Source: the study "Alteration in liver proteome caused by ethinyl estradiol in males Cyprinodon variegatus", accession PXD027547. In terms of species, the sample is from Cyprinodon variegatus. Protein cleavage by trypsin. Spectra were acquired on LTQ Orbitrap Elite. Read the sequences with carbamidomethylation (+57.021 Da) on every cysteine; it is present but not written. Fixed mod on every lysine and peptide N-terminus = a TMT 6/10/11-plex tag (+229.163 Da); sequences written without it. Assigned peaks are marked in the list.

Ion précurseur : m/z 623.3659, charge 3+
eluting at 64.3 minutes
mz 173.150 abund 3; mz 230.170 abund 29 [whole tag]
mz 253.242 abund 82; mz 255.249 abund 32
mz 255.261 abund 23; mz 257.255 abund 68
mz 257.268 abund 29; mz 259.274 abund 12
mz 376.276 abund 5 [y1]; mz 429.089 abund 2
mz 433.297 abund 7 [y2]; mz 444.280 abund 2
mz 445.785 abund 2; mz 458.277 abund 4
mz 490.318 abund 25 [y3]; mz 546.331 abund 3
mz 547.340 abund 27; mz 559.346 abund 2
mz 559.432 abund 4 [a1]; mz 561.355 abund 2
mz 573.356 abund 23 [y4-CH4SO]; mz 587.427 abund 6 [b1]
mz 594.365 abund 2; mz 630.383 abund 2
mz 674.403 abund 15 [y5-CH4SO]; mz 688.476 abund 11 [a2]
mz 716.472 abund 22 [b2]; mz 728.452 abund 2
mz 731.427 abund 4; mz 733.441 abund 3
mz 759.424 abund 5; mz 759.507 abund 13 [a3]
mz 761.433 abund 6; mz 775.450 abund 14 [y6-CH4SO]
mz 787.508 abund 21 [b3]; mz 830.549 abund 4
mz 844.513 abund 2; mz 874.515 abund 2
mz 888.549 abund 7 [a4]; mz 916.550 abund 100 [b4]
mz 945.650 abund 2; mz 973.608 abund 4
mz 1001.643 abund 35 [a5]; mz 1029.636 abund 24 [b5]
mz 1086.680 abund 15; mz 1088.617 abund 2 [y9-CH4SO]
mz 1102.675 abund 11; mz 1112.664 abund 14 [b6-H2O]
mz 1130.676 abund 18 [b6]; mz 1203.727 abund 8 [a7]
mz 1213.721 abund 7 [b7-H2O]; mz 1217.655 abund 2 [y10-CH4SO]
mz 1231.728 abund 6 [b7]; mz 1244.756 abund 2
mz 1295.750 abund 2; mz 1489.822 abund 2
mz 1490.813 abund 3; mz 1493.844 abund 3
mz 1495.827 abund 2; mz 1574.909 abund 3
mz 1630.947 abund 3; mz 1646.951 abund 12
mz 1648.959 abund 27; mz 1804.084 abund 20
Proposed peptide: KEAEITTM[Oxidation]GGK
Match probability: 99%
Other candidates: none in contention
Molecular formula: C72[13C]12H145N16[15N]3O25S; Monoisotopic mass: 1867.0693 Da; Mass error: +3.5 ppm; Share of listed intensity explained: 49%; Bond coverage: 10 of 10; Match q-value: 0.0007; Protein match: Fatty acid-binding protein, liver-type (A0A3Q2GN34); Taxon: Cyprinodon variegatus; Observed mass: 1867.076 Da